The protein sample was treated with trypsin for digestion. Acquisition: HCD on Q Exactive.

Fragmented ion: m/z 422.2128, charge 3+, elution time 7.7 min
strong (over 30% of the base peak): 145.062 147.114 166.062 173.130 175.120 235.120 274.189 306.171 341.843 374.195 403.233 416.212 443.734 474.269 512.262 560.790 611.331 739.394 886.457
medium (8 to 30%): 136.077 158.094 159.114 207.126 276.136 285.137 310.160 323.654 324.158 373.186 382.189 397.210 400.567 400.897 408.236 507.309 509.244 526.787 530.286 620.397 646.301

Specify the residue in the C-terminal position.
Arginine, symbol R.

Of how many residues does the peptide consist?
11 residues in total.

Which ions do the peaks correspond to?
145.06 is b2, 158.09 is y1-NH3, 175.12 is y1, 207.13 is internal PH-CO, 235.12 is internal PH, 274.19 is y2, 276.14 is internal FQ, 285.14 is internal HF, 306.17 is y5++, 341.84 is y8+++, 374.20 is y9+++, 382.19 is internal PHF, 403.23 is y3, 416.21 is precursor-H2O+++, 443.73 is y7++, 474.27 is y4, 512.26 is y8++, 560.79 is y9++, 611.33 is y5, 739.39 is y6, 886.46 is y7

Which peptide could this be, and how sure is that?
GSPHFQHAEVR
Certainty: 99%